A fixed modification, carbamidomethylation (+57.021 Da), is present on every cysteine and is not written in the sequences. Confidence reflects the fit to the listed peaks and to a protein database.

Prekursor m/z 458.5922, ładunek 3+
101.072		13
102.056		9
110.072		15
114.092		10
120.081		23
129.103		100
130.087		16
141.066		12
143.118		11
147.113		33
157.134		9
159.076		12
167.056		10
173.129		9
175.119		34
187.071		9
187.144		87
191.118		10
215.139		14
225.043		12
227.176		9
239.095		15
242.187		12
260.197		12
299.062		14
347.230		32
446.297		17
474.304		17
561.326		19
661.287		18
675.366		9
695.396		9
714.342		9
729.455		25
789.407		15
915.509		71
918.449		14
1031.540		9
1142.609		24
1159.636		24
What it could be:
#1 TIKLEGGNDVSLK, near certain
Modified residues: none
Molecular formula: C59H104N16O21
Mass error: -1.0 ppm
Bonds covered: 10 of 12
Order taken from the database: T1-I2
Identified fragments:
- imm. E, 102.056
- y1-H2O, 129.103
- y1-NH3, 130.087
- y1, 147.113
- a2, 187.144
- b2, 215.139
- y2-H2O, 242.187
- y2, 260.197
- y3, 347.230
- y4, 446.297
- y5, 561.326
- y6, 675.366
- y8, 789.407
- y9, 918.449
- y10, 1031.540
- y11-NH3, 1142.609
- y11, 1159.636

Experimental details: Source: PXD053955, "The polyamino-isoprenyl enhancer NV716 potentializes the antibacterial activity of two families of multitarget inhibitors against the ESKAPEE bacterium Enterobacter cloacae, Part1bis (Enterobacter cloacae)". organism=Enterobacter cloacae. Experimental condition: strain: ATCC 23355; material: cell lysate; extract: streptavidin enrichment of click-labelled proteins. Protease: trypsin. Spectra from Q Exactive Plus. Fragment peaks have been charge-reduced to 1+ wherever their charge could be determined.